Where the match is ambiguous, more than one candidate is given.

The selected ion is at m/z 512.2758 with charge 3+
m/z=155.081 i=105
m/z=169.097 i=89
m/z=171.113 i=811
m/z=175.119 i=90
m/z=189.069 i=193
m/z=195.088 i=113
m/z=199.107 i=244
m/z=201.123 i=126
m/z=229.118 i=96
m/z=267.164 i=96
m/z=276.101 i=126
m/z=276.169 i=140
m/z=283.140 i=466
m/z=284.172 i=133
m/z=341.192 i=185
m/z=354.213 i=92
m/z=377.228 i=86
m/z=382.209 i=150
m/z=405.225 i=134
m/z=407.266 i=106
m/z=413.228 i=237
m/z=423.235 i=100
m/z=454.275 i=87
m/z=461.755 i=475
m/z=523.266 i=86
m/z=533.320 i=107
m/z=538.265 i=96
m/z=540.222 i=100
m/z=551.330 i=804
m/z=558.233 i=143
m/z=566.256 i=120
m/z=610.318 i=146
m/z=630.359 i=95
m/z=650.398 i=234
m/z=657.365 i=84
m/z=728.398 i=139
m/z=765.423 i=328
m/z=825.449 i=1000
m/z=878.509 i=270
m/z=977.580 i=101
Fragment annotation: y2 +HK = 284.17, y3 +G = 341.19, y4 +L = 454.28, y5 +P = 551.33, y5^2 = 276.17, y6 +V = 650.40, y7 +D = 765.42, y8 +L = 878.51, y9 +V = 977.58, y12^2 +PGQ = 630.36, b2 +MG = 189.07, b3 +S = 276.10, b6 +PGQ = 558.23, b6-18 = 540.22, internal PGQ = 283.14, internal PGQV = 382.21, internal PLGH = 405.23, internal PGQVLD = 610.32
Putative IDs: {"MGSPGQVLDVPLGHK": "high, 90%"}
Elemental formula: C67H111N19O20S; Theoretical neutral mass: 1533.7973 Da; Precursor error: +5.4 ppm; Backbone bonds with an ion: 10 of 14; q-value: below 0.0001; From protein: Peptide synthase (SPO0826, Q5LV76); Protein positions: 123-137; Organism: Ruegeria pomeroyi; Residues whose order the peaks leave open: M1-G2, P4-Q6, H14-K15
Likely co-fragmented peptide: TPPASYFLK, 2+, precursor 512.28. Ions: b2 = 199.11, y3 = 407.27, y5 = 657.37, y6 = 728.40, y7 = 825.45

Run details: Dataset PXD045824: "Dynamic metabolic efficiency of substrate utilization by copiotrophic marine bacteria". Organisms in this study: Alteromonas macleodii and Ruegeria pomeroyi DSS-3. Sample details: strain: DSS-3; material: cells; medium: acetate. The proteins were cleaved with trypsin. The experiment used Orbitrap Fusion as its mass spectrometer.